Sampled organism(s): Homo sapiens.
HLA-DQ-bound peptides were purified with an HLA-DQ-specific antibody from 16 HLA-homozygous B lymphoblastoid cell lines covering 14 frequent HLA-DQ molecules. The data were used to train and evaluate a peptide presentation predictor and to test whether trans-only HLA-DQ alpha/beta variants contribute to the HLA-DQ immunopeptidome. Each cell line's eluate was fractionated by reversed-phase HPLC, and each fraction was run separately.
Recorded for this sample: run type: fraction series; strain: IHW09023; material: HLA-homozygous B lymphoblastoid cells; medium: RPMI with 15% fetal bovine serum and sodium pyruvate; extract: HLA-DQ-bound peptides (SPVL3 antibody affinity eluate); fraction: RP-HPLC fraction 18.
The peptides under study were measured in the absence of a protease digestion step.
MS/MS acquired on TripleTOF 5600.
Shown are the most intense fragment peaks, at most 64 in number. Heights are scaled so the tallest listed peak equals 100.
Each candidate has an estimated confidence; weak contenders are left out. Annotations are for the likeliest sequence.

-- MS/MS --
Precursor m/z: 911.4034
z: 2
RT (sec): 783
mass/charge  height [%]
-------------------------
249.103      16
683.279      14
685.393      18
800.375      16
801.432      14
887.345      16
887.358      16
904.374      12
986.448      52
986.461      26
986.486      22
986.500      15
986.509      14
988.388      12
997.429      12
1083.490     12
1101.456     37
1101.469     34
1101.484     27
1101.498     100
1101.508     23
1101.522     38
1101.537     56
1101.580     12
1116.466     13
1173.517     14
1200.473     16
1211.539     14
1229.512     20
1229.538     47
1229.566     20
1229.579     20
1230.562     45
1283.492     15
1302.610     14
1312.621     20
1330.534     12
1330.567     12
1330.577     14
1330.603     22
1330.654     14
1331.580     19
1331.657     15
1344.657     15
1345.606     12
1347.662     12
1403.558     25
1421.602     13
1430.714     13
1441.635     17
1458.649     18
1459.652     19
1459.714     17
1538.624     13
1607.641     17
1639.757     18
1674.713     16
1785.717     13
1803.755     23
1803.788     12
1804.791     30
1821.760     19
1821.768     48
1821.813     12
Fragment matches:
y2 249.103
y12 1421.602
y13 1607.641
b5 685.393
b6 800.375
b8 986.461
b9 1101.498
b10 1229.566
b11 1330.603
b12 1458.649
b14 1674.713
y12-H2O 1403.558
b9-H2O 1083.490
b10-H2O 1211.539
b11-H2O 1312.621
b12-NH3 1441.635
a11 1302.610
precursor 1821.768
b12 iso1 1459.652
Leading candidate: LTWQRDGEDQTQDTE
Chance of being right: 99%
Lower-ranked matches: n/a
Chemical formula: C74H112N22O32 | Calculated mass: 1820.7813 Da | Precursor error: +6.0 ppm | Intensity explained: 33% | Bonds covered: 11 of 14 | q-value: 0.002 | Measured neutral mass: 1820.792 Da